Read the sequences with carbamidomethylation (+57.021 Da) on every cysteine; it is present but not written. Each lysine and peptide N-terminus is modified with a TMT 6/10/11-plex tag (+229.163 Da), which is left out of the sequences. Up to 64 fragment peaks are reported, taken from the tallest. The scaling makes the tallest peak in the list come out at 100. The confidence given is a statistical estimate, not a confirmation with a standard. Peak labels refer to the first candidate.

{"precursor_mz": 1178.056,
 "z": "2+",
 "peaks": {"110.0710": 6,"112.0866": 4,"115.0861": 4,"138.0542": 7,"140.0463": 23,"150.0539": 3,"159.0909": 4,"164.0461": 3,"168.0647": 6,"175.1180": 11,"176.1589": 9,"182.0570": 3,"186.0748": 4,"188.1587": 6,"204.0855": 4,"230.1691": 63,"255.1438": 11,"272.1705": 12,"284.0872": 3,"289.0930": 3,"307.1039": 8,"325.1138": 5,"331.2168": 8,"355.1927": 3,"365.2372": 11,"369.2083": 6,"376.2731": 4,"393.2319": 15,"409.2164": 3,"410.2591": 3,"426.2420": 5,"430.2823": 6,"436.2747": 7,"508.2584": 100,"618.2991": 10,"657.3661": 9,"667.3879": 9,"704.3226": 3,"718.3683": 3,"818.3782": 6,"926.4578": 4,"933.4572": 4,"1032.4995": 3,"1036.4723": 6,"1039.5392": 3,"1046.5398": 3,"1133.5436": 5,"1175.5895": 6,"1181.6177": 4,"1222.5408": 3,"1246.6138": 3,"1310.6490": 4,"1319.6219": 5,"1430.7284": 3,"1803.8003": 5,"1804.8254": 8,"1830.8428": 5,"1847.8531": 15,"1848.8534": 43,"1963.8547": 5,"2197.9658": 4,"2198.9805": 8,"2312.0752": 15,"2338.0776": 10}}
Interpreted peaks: immonium R-NH3 = 112.0866; immonium W = 159.0909; y_1 = 175.1180; intact tag = 230.1691; y_2-NH3 = 255.1438; y_2 = 272.1705; a_1 = 365.2372; b_1 = 393.2319; b_2 = 508.2584; y_5 = 618.2991; y_7 = 818.3782; y_9 = 1032.4995; b_7 = 1036.4723; b_8 = 1222.5408; y_11 = 1319.6219; y_16 = 1847.8531
ID: YDPSTNEWTTIAEMNTPR
Confidence: 99%
Molecular formula: C99[13C]4H156N25[15N]O35S
Intensity explained: 47%
From protein: BTB domain-containing protein (NEMVEDRAFT_v1g169754, A7SEQ3)
Residues: 477-494

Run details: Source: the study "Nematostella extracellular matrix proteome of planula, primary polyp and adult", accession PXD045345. The origin of the sample is Nematostella vectensis. Sample details: material: decellularized mesoglea (extracellular matrix). Protein digestion was performed with trypsin. Source instrument: Q Exactive.